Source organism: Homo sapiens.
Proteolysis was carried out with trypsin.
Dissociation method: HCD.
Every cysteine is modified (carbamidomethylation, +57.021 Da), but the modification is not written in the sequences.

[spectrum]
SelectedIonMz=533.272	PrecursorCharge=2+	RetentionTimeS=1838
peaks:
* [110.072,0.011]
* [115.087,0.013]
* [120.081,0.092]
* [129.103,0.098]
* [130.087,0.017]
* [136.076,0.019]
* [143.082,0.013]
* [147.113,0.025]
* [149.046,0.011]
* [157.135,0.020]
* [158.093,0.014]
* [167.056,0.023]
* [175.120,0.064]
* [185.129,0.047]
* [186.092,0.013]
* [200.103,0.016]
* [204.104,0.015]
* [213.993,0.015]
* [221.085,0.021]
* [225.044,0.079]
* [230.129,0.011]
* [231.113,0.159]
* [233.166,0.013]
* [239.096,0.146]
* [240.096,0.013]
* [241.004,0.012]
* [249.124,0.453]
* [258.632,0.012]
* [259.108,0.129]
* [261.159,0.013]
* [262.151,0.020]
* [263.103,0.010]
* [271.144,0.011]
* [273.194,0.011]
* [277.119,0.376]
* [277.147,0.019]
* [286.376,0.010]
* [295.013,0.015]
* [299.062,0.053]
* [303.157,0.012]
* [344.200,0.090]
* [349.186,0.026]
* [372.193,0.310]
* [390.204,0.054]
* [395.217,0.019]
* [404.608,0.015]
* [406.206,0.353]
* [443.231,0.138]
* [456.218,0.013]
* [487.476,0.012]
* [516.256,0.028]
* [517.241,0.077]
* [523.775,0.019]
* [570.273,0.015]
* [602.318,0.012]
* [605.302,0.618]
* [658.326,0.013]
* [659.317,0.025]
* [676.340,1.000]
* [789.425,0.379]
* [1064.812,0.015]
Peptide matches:
* Q[Deamidated]FIAAQGSSR [very high, 99%]
PTMs: deamidation on Q1 | Intensity explained: 81% | Taxon: Homo sapiens | Observed mass: 1064.529 Da
Identified fragments: 115.087 int. AA-CO, 120.081 imm. F, 143.082 int. AA, 157.135 int. IA-CO, 158.093 y1-NH3, 175.120 y1, 185.129 int. IA, 200.103 int. AQ, 233.166 int. FI-CO, 249.124 a2, 258.632 y5-H2O++, 259.108 b2-H2O, 261.159 int. FI, 262.151 y2, 271.144 int. AAQ, 277.119 b2, 303.157 y6++, 349.186 y3, 372.193 b3-H2O, 390.204 b3, 395.217 y8++, 406.206 y4, 443.231 b4-H2O, 516.256 y5-H2O, 517.241 y5-NH3, 605.302 y6, 658.326 y7-H2O, 659.317 y7-NH3, 676.340 y7, 789.425 y8